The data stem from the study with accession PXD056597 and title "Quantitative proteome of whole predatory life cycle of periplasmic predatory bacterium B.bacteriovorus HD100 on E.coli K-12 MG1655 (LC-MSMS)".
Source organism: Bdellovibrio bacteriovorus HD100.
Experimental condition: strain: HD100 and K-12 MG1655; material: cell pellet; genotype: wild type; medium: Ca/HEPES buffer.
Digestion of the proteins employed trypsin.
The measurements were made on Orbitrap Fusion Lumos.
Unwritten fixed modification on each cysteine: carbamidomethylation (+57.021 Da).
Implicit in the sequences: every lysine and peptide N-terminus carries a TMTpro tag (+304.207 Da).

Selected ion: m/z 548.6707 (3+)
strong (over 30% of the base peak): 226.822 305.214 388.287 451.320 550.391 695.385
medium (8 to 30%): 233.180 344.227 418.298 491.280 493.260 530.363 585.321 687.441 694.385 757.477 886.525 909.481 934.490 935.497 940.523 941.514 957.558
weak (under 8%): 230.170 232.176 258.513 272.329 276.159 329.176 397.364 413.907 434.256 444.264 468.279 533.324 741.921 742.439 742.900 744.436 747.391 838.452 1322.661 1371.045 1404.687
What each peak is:
* 451.320 = y(1) +K
* 550.391 = y(2) +V
* 687.441 = y(3) +H
* 344.227 = y(3)++
* 444.264 = y(5)++ +EA
* 418.298 = b(1) +L
* 757.477 = b(4) +EPI
* 886.525 = b(5) +E
* 957.558 = b(6) +A
* 305.214 = tag ion
Peptide call: LEPIEAHVK (confidence 99%)
Modified residues: only the fixed ones
Formula: C63[13C]14H128N14[15N]4O20
Error: -0.0 ppm
Bonds covered: 6 of 8
From protein: Dipeptidyl anminopeptidase (Bd2519, Q6MK90)
Location: 640-648
Observed mass: 1642.990 Da
Order not shown by the fragments: E2-I4